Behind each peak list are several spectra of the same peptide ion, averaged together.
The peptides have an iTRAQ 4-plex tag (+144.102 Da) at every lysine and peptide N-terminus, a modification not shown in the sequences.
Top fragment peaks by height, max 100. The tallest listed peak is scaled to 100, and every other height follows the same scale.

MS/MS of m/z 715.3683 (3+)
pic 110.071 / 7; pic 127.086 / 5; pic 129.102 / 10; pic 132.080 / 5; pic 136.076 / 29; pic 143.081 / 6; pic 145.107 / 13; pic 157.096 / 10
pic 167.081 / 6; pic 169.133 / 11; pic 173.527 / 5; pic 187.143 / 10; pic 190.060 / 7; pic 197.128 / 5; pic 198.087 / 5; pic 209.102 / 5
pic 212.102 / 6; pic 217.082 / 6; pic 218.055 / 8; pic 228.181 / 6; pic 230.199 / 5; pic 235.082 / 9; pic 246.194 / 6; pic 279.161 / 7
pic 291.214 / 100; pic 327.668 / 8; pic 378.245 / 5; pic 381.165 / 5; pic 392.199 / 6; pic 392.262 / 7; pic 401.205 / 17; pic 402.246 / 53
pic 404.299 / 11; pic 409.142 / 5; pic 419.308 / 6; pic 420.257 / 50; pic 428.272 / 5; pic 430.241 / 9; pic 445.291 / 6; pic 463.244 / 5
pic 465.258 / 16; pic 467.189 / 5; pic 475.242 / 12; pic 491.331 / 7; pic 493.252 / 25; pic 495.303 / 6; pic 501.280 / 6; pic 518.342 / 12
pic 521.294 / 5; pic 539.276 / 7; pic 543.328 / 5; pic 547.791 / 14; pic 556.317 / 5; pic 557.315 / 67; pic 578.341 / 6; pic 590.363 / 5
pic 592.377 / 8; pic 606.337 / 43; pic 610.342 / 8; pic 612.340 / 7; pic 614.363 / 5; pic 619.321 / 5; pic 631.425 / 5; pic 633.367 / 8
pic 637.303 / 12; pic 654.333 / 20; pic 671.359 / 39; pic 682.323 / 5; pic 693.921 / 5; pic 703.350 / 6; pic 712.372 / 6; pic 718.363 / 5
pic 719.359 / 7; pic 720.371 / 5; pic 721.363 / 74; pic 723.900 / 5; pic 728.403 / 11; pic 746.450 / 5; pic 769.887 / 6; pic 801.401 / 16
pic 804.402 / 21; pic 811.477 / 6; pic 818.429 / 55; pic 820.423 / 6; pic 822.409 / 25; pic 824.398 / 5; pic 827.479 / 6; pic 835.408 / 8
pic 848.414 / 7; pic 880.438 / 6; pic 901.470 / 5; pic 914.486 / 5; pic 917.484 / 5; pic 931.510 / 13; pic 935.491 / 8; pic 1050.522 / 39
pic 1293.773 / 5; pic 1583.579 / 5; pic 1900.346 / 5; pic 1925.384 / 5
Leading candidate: NSFLDTLDYIFNHEK
ID confidence: 99%
PTMs: only the fixed ones; Molecular formula: C93[13C]6H146N22[15N]2O29; Theoretical neutral mass: 2143.0830 Da; Cleavages seen: 12 of 14; Residues the ladder does not order: N1-F3
Matched peaks: 291.214 (y1); 721.363 (b5); 557.315 (y3); 818.429 (y5); 402.246 (y2-H2O); 420.257 (y2); 606.337 (b4); 671.359 (y4); 1050.522 (b8); 136.076 (imm Y); 822.409 (b6); 493.252 (b3); 804.402 (b6-H2O); 654.333 (y4-NH3); 401.205 (y5-NH3^2); 465.258 (a3); 801.401 (y5-NH3); 547.791 (y7^2); 145.107 (whole tag); 931.510 (y6); 475.242 (b3-H2O); 327.668 (y4-NH3^2); 935.491 (b7); 110.071 (imm H); 539.276 (y7-NH3^2); 279.161 (y3^2); 712.372 (y10^2); 578.341 (a4); 703.350 (b5-H2O); 769.887 (y11^2); 217.082 (internal DT); 917.484 (b7-H2O); 914.486 (y6-NH3)

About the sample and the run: The biological source of the sample is Plasmodium falciparum. Fragment ions were generated by HCD.